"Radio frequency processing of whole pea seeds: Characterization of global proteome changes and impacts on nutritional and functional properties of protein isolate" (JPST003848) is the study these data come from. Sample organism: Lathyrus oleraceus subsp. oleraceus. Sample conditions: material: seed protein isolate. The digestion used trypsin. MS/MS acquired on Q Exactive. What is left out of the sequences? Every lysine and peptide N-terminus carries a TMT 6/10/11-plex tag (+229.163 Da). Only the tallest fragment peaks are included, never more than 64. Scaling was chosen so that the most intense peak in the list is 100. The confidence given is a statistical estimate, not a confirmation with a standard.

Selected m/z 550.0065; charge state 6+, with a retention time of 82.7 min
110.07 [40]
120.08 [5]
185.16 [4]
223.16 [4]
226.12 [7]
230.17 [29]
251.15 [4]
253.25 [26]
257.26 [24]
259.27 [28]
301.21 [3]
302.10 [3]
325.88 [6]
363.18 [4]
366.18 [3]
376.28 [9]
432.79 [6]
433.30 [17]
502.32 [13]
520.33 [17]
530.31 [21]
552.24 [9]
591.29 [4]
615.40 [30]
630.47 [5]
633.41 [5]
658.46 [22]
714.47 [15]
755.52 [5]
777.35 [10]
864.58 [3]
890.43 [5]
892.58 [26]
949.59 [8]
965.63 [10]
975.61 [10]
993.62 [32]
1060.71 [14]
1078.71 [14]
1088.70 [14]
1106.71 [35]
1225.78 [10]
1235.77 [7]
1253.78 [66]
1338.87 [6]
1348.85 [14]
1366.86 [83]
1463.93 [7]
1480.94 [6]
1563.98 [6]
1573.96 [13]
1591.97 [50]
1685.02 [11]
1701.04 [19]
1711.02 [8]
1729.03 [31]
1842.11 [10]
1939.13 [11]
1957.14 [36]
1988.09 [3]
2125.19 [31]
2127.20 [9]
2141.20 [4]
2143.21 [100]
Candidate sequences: no reliable match
Measured neutral mass: 3293.995 Da